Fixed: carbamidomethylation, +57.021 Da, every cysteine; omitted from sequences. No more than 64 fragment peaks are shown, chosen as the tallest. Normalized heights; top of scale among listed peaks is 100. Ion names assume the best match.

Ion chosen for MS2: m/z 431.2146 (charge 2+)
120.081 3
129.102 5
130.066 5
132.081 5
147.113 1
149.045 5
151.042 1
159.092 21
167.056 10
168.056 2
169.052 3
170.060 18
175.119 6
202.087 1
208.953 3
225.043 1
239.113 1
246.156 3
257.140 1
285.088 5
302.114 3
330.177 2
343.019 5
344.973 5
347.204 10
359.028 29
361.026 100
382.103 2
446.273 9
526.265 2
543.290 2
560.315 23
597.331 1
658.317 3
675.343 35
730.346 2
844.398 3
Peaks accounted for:
159.092	imm W
175.119	y1
246.156	y2
302.114	b2
330.177	y3-NH3
347.204	y3
446.273	y4
543.290	y5-NH3
560.315	y5
658.317	y6-NH3
675.343	y6
Best match: WDNVTAR
Estimated probability: 99%
Modified residues: none
Elemental formula: C37H56N12O12
Error: +0.7 ppm
Explained intensity: 35%
Bonds covered: 6 of 6
Measured neutral mass: 860.415 Da

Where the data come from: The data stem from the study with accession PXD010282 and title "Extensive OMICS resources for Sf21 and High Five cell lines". The study's record names Spodoptera frugiperda and Trichoplusia ni. The sample: strain: High Five; material: cells; extract: tryptic peptides, high pH reversed-phase prefractionated; method: MaxQuant Andromeda peak list, HCD FTMS. Cleaved with trypsin. Fragment peaks have been charge-reduced to 1+ wherever their charge could be determined.